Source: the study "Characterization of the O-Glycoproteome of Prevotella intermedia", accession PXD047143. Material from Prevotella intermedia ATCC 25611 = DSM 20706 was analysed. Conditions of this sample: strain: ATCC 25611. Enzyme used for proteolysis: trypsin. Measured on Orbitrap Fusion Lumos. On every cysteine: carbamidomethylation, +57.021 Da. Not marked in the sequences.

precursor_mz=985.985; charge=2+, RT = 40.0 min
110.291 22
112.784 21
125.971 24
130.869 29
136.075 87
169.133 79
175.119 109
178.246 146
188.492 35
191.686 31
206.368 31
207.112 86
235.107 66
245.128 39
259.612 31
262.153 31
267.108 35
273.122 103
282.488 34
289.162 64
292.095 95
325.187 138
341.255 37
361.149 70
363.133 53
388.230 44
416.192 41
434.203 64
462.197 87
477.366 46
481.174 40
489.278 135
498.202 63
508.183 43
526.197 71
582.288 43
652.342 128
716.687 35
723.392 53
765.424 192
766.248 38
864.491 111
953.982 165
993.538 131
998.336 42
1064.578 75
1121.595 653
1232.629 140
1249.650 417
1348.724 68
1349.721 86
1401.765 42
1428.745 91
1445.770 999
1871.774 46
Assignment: AYSGM(ox)PVQGAEVLYTVNR - high
Chemical formula: C86H135N23O28S
Calculated mass: 1969.9568 Da
Share of listed intensity explained: 79%
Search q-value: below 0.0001
Observed mass: 1969.955 Da
Annotated peaks:
1445.770 y13
1121.595 y10
1249.650 y11
765.424 y6
953.982 precursor-CH4SO++
1232.629 y11-NH3
325.187 internal PVQ
489.278 y4
993.538 y8
652.342 y5
864.491 y7
175.119 y1
292.095 internal SGM(ox)
1428.745 y13-NH3
136.075 Imm-Y
462.197 b5-CH4SO
207.112 a2
1349.721 y12 13C
1064.578 y9
526.197 b5
361.149 b4-H2O
1348.724 y12
235.107 b2
289.162 y2
498.202 a5
723.392 y13++
388.230 y3
582.288 internal PVQGAE
508.183 b5-H2O